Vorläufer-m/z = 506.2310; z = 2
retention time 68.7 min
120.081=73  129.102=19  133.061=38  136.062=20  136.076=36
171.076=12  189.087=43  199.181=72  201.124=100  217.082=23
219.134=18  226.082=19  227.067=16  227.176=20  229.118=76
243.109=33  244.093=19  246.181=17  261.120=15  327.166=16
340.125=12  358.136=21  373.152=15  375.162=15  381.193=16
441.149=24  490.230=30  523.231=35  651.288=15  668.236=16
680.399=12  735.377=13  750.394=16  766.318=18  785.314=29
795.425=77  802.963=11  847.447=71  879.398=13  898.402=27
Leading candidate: VEFGGFNQN
Estimated probability: 99%
Alternatives: nothing close
PTMs: none; Bond coverage: 5 of 8; Protein: Lysine-specific demethylase 4A (KDM4A, O75164); Position in protein: 680-688; Neutral mass: 1010.447 Da
Peak labels:
  201.124 a2
  229.118 b2
  120.081 immonium F
  133.061 y1
  243.109 y2-H2O
  490.230 b5
  358.136 y3-NH3
  244.093 y2-NH3
  766.318 y7-NH3
  261.120 y2
  375.162 y3
  879.398 b8

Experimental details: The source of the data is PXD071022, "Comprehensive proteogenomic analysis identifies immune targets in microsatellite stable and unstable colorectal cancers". The specimen is from Homo sapiens. Sample details: material: primary tumor tissue (large intestine); clinical group: mucinous adenocarcinoma; extract: HLA class I peptides (W6/32 immunoprecipitation). Enzyme field: none; sample not digested. Instrument of acquisition: Orbitrap Ascend.